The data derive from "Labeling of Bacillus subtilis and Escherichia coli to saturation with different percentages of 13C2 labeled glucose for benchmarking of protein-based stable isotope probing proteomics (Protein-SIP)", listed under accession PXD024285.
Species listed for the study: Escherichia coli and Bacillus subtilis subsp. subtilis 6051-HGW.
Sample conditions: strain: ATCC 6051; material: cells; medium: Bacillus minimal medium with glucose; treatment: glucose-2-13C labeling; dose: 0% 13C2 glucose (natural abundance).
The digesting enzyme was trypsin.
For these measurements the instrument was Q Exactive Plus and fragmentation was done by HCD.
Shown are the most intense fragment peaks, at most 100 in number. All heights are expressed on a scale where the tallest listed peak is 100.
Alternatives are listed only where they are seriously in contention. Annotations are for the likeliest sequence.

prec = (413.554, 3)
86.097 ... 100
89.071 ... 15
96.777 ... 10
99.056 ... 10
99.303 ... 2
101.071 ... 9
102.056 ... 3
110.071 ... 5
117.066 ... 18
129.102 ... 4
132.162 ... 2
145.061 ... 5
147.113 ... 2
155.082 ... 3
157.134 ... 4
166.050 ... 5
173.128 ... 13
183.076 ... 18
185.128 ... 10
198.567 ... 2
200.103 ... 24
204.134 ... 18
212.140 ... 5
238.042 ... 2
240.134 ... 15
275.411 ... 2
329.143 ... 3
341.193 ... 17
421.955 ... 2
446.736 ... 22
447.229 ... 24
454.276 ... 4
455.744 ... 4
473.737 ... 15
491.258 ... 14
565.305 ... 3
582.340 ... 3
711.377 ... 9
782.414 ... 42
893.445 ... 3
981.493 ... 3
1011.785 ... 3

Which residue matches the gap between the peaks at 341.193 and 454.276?
The step is 113.083; leucine or isoleucine (L/I) has residue mass 113.084 and matches it.

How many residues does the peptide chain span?
Length: 12 residues.

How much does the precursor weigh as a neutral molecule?
1237.640 Da, i.e. (m/z − 1.00728) × 3.

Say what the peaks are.
m/z 86.097: imm(L/I)
m/z 782.414: y7
m/z 200.103: AQ internal
m/z 447.229: y8-NH3^2+
m/z 446.736: y8-H2O^2+
m/z 117.066: a2
m/z 204.134: y2
m/z 341.193: y3
m/z 240.134: b3-H2O
m/z 491.258: y9^2+
m/z 185.128: IA internal
m/z 101.071: imm(Q)
m/z 711.377: y6
m/z 145.061: b2
m/z 110.071: imm(H)
m/z 157.134: IA-CO internal
m/z 455.744: y8^2+
m/z 129.102: y1-H2O
m/z 454.276: y4
m/z 582.340: y5
m/z 893.445: y8-NH3
m/z 102.056: imm(E)
m/z 329.143: QAE internal
m/z 565.305: y5-NH3
m/z 147.113: y1

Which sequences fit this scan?
GSIAQAEQLHGK
Conf.: confident

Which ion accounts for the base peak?
m/z 86.097, ion imm(L/I), the immonium ion of leucine or isoleucine.

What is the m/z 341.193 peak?
Identity of m/z 341.193: y3 - the last 3 residues (HGK), charge 1+.

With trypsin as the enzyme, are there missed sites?
No, none.

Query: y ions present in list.
y1, y2, y3, y4, y5, y6, y7, y8 and y9.